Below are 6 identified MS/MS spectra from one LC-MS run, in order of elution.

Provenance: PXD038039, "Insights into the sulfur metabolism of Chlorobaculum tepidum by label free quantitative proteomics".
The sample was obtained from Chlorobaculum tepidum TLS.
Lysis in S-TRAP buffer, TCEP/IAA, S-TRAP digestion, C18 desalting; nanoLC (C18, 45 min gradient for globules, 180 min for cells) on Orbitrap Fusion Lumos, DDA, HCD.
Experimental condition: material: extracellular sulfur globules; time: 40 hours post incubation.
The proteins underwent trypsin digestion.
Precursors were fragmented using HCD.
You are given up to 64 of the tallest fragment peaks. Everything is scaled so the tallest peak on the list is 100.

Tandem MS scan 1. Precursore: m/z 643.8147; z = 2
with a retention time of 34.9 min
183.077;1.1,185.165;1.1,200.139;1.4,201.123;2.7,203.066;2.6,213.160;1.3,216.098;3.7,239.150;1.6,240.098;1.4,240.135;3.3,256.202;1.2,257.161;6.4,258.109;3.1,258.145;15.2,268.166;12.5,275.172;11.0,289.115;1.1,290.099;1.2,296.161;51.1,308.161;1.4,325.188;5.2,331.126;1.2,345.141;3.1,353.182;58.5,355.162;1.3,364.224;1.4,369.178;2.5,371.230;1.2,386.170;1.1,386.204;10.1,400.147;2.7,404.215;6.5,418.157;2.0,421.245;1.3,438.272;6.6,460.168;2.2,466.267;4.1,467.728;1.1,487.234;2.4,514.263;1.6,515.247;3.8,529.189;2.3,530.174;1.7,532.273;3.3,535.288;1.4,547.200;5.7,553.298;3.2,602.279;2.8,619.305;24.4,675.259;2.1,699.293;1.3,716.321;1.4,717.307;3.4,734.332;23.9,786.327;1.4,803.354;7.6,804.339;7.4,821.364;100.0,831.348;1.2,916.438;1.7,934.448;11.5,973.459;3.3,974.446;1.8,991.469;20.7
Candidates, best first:
1) (-17.03)-QALGLSDSQEQK: almost certain
Peak labels: y2+ = 275.172; y3+ = 404.215; y4+ = 532.273; y5+ = 619.305; y6+ = 734.332; y7+ = 821.364; y8+ = 934.448; y8++ = 467.728; y9+ = 991.469; b2+ = 183.077; b3+ = 296.161; b4+ = 353.182; b5+ = 466.267; b6+ = 553.298; y2-H2O+ = 257.161; y2-NH3+ = 258.145; y3-H2O+ = 386.204; y4-H2O+ = 514.263; y4-NH3+ = 515.247; y5-NH3+ = 602.279; y6-H2O+ = 716.321; y6-NH3+ = 717.307; y7-H2O+ = 803.354; y7-NH3+ = 804.339; y8-H2O+ = 916.438; y9-H2O+ = 973.459; y9-NH3+ = 974.446; y9-H2O++ = 487.234; b6-H2O+ = 535.288; a3+ = 268.166; a4+ = 325.188; a5+ = 438.272; int. LS = 201.123; int. SD = 203.066; int. SQ = 216.098; int. QE-H2O = 240.098; int. QE = 258.109; int. SDS = 290.099; int. DSQ = 331.126; int. SQE = 345.141; int. LGLS = 371.230; int. QEQ = 386.170; int. SDSQ = 418.157; int. DSQE = 460.168

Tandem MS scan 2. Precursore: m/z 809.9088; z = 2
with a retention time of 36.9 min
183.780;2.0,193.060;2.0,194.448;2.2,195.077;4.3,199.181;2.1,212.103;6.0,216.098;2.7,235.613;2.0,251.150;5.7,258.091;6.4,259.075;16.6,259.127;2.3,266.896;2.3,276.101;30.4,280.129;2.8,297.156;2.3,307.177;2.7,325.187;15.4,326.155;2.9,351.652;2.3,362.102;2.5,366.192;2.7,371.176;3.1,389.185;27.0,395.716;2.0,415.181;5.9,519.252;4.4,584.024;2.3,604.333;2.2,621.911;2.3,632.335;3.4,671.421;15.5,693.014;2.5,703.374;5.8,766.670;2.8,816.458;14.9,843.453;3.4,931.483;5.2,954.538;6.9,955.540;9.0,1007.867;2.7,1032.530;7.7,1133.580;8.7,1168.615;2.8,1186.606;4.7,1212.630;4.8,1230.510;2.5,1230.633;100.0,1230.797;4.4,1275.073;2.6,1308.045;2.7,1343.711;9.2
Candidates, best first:
1) M(+15.99)QLPTTDIAIQTDR: almost certain
Peak labels: y4+ = 519.252; y5+ = 632.335; y6+ = 703.374; y7+ = 816.458; y8+ = 931.483; y9+ = 1032.530; y10+ = 1133.580; y11+ = 1230.633; y12+ = 1343.711; b2+ = 276.101; b3+ = 389.185; y11-H2O+ = 1212.630; b2-CH4SO+ = 212.103; b2-H2O+ = 258.091; b2-NH3+ = 259.075; b3-CH4SO+ = 325.187; b3-H2O+ = 371.176; int. PTTD = 415.181

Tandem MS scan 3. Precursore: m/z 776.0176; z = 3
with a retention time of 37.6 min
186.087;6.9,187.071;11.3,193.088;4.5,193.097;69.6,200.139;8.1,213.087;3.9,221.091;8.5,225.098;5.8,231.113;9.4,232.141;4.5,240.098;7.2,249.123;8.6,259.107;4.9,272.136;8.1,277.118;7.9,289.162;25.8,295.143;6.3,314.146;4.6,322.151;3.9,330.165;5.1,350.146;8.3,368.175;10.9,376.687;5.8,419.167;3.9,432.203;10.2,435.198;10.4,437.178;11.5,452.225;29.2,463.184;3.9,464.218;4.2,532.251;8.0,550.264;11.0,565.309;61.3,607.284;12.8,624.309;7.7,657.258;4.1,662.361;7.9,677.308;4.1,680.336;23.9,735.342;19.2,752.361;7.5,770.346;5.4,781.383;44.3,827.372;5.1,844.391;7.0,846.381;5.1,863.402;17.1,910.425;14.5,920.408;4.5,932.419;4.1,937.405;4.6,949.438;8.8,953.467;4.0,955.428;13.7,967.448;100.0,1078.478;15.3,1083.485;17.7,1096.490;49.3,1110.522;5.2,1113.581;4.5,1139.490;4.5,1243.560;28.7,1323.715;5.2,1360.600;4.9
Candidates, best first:
1) GYPDHSLGQQFEGETDLYGGR: almost certain
Peak labels: y2+ = 232.141; y3+ = 289.162; y4+ = 452.225; y5+ = 565.309; y6+ = 680.336; y7+ = 781.383; y8+ = 910.425; y9+ = 967.448; y10+ = 1096.490; y11+ = 1243.560; b2+ = 221.091; b6+ = 657.258; b7+ = 770.346; b8+ = 827.372; b9+ = 955.428; b10+ = 1083.485; y3-NH3+ = 272.136; y4-NH3+ = 435.198; y9-H2O+ = 949.438; y10-H2O+ = 1078.478; y12-H2O++ = 677.308; a2+ = 193.097; int. GQ = 186.087; int. EG = 187.071; int. PD = 213.087; int. HS = 225.098; int. FE-CO = 249.123; int. FE-H2O = 259.107; int. FE = 277.118; int. GQQ = 314.146; int. TDL = 330.165; int. PDH = 350.146; int. PDHS = 437.178; int. FEGE = 463.184; int. PDHSL = 550.264; int. PDHSLG = 607.284

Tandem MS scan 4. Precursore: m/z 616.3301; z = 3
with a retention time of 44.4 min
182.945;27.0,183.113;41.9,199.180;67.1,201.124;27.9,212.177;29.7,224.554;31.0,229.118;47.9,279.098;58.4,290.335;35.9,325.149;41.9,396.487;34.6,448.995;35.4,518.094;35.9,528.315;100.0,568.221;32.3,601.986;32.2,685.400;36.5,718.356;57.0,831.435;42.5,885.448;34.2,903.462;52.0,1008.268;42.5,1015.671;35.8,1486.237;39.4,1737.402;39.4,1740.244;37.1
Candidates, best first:
1) KM(+15.99)GSIQGLIEM(+15.99)VPGLNK: highly likely
Peak labels: y5+ = 528.315; y8+ = 903.462; b7+ = 718.356; b8+ = 831.435; y8-H2O+ = 885.448

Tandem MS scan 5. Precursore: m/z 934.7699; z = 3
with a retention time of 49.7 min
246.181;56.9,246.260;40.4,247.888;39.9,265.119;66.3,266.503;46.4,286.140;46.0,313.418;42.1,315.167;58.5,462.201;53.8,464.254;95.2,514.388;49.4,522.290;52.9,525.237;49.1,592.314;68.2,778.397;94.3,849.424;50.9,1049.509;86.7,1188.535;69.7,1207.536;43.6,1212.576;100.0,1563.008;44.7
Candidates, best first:
1) TVNM(+15.99)PSSATTAEIGDVYEAAWQSMVK: highly likely
Peak labels: y2+ = 246.181; y4+ = 464.254; y5+ = 592.314; y6+ = 778.397; y7+ = 849.424; y9+ = 1049.509; y10+ = 1212.576; b3+ = 315.167; b4+ = 462.201; b12-H2O+ = 1188.535; int. IGD = 286.140

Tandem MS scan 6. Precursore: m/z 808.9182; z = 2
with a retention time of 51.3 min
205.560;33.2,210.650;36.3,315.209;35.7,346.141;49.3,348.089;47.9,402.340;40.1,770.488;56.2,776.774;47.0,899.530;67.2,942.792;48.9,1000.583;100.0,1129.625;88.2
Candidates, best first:
1) (-17.03)-QFSAAETENAILALR: highly likely
Peak labels: y7+ = 770.488; y8+ = 899.530; y9+ = 1000.583; y10+ = 1129.625; b3+ = 346.141